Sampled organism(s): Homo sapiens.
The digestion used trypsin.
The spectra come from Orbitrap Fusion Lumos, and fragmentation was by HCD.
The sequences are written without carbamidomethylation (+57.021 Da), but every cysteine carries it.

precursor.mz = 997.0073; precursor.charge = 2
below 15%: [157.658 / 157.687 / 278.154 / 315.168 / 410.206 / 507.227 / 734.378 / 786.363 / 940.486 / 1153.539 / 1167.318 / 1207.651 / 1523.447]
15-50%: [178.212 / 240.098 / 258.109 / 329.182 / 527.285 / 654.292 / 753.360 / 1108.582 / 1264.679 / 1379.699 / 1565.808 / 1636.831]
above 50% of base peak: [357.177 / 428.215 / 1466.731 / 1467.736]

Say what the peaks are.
[(240.098, "b3-H2O"), (258.109, "b3"), (278.154, "y2"), (315.168, "internal SGVA"), (329.182, "a4"), (357.177, "b4"), (410.206, "b5-H2O"), (428.215, "b5"), (507.227, "y4"), (527.285, "b6"), (654.292, "y5"), (753.360, "y6"), (786.363, "b9"), (940.486, "y17++"), (1108.582, "y8"), (1207.651, "y9"), (1264.679, "y10"), (1379.699, "y11"), (1466.731, "y12"), (1467.736, "y12 isotope"), (1565.808, "y13"), (1636.831, "y14")]

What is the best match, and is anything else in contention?
#1 (ac)-ASGVAVSDGVIK(gg)VFNDMK (prob. 99%)

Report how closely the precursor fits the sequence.
Theoretical m/z = 997.0066, thus error = +0.7 ppm.

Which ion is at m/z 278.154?
m/z: 278.154 | Ion: y2 | Description: the last 2 residues (MK), charge 1+